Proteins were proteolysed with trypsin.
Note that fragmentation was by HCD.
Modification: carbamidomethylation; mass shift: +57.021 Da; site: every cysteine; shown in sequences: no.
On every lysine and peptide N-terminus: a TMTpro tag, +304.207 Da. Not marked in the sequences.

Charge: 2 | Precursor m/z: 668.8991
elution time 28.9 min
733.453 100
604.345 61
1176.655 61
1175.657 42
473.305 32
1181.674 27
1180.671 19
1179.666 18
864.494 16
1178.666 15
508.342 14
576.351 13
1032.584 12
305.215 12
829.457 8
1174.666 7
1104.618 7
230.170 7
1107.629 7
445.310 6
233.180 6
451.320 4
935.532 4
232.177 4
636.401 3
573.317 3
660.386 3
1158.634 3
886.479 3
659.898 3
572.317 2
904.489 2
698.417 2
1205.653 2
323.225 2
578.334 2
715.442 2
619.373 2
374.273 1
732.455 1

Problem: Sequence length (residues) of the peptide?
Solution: Residue count: 7.

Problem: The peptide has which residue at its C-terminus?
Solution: K = lysine.

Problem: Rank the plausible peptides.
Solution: {"PAMPQGK": "firm"}

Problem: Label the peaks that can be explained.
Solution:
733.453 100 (y4)
604.345 61 (b3)
1176.655 61 (?)
1175.657 42 (?)
473.305 32 (b2)
1181.674 27 (?)
1180.671 19 (?)
1179.666 18 (?)
864.494 16 (y5)
1178.666 15 (?)
508.342 14 (y2)
576.351 13 (a3)
1032.584 12 (?)
305.215 12 (whole tag)
829.457 8 (b5)
1174.666 7 (?)
1104.618 7 (?)
230.170 7 (?)
1107.629 7 (?)
445.310 6 (a2)
233.180 6 (?)
451.320 4 (y1)
935.532 4 (y6)
232.177 4 (?)
636.401 3 (y3)
573.317 3 (?)
660.386 3 (p-NH3^2)
1158.634 3 (?)
886.479 3 (b6)
659.898 3 (p-H2O^2)
572.317 2 (?)
904.489 2 (?)
698.417 2 (?)
1205.653 2 (?)
323.225 2 (?)
578.334 2 (?)
715.442 2 (y4-H2O)
619.373 2 (y3-NH3)
374.273 1 (a1)
732.455 1 (?)